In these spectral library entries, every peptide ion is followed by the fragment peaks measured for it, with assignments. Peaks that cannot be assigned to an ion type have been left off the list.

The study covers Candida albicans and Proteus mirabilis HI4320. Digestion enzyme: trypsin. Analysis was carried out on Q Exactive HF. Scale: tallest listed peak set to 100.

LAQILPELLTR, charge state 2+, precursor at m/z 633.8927
157.132 55 (a2)
175.118 54 (y1)
313.186 100 (b3)
502.336 55 (y4)
728.429 76 (y6)
841.509 54 (y7)
Confidence in the match: firm, 99%

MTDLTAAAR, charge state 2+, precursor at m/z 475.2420
155.081 10 (internal-TA-H2O)
158.093 29 (y1-NH3)
159.094 8 (y1-NH3 isotope)
173.092 12 (internal-TA)
175.119 100 (y1)
187.144 24 (internal-LT-CO)
189.087 8 (internal-TD-CO)
197.128 19 (internal-LT-H2O)
205.100 39 (a2)
215.086 15 (b2-H2O)
215.139 11 (internal-LT)
217.082 14 (internal-TD)
226.118 12 (internal-TAA-H2O)
229.132 21 (y2-NH3)
233.095 14 (b2)
244.129 14 (internal-TAA)
246.155 11 (y2)
300.166 19 (y3-NH3)
312.155 13 (internal-TDL-H2O)
317.189 20 (y3)
330.111 19 (b3-H2O)
330.165 11 (internal-TDL)
348.122 16 (b3)
371.201 9 (y4-NH3)
388.231 36 (y4)
472.248 7 (y5-NH3)
489.278 71 (y5)
602.362 60 (y6)
700.364 19 (y7-NH3)
717.389 83 (y7)
818.437 43 (y8)
Confidence in the match: firm, 99%

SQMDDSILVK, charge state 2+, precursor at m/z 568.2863
129.102 70 (y1-H2O)
130.086 52 (y1-NH3)
147.112 89 (y1)
188.103 9 (a2)
198.088 8 (b2-H2O)
199.071 32 (b2-NH3)
216.097 100 (b2)
246.181 40 (y2)
298.139 17 (internal-DSI-H2O)
300.082 15 (internal-DDS-H2O)
314.208 12 (internal-SIL)
316.150 16 (internal-DSI)
318.093 22 (internal-DDS)
359.265 41 (y3)
362.101 16 (internal-MDD)
429.232 8 (internal-DSIL)
431.179 23 (internal-DDSI)
449.134 25 (internal-MDDS)
472.350 8 (y4)
559.382 16 (y5)
560.167 12 (b5-NH3)
674.406 13 (y6)
789.431 19 (y7)
920.480 27 (y8)
Confidence in the match: firm, 99%

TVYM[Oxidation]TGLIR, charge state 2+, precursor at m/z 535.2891
136.076 100 (Y immonium)
158.093 10 (y1-NH3)
173.129 75 (a2)
175.119 44 (y1)
201.123 17 (b2)
271.176 7 (y2-NH3)
458.307 15 (y4)
559.355 25 (y5)
642.389 19 (y6-CH4SO)
706.397 6 (y6)
805.460 36 (y7-CH4SO)
869.444 8 (y7)
Confidence in the match: firm, 99%

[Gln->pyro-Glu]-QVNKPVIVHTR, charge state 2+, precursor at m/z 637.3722
158.092 3 (y1-NH3)
175.119 21 (y1)
183.113 10 (a2)
211.107 3 (b2)
259.141 3 (y2-NH3)
276.166 6 (y2)
310.212 6 (internal-PVI)
325.150 2 (b3)
396.200 8 (y3-NH3)
409.280 3 (internal-PVIV)
413.224 9 (y3)
436.221 6 (b4-NH3)
495.269 3 (y4-NH3)
512.295 14 (y4)
625.379 16 (y5)
724.448 8 (y6)
803.488 2 (y7-H2O)
804.478 8 (y7-NH3)
821.500 100 (y7)
949.586 3 (y8)
Confidence in the match: firm, 99%